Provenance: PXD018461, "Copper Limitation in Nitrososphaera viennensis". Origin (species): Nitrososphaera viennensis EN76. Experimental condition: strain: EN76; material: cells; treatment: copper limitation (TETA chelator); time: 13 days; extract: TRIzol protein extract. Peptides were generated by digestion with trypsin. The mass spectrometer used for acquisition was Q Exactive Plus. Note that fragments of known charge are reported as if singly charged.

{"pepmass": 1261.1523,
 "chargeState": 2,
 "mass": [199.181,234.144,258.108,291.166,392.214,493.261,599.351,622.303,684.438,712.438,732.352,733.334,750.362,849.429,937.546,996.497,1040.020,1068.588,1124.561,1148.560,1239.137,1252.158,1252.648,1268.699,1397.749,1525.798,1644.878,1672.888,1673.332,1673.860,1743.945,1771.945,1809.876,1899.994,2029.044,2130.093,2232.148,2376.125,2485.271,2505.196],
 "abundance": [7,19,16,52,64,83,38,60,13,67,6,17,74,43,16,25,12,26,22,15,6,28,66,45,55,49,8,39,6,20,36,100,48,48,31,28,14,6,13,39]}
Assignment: ILSERIPQMTVEQFVQETTGSK (almost certain)
Mods: none | Formula: C109H181N29O37S | Theoretical neutral mass: 2520.2894 Da | Precursor error: +0.3 ppm | Explained intensity: 91% | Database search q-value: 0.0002 | From protein: 30S ribosomal protein S3ae (rps3ae, A0A060HH27) | Position in protein: 152-173 | Precursor neutral mass: 2520.290 Da
Ion assignments:
199.181,a2
234.144,y2
258.108,internal EQ
291.166,y3
392.214,y4
493.261,y5
599.351,b5
622.303,y6
684.438,a6
712.438,b6
732.352,y7-18
733.334,y7-17
750.362,y7
849.429,y8
937.546,b8
996.497,y9
1040.020,y18^2+
1068.588,b9
1124.561,y10
1252.158,p-18^2+
1252.648,p-17^2+
1268.699,b11
1397.749,b12
1525.798,b13
1644.878,a14
1672.888,b14
1743.945,a15
1771.945,b15
1809.876,y16
1899.994,b16
2029.044,b17
2130.093,b18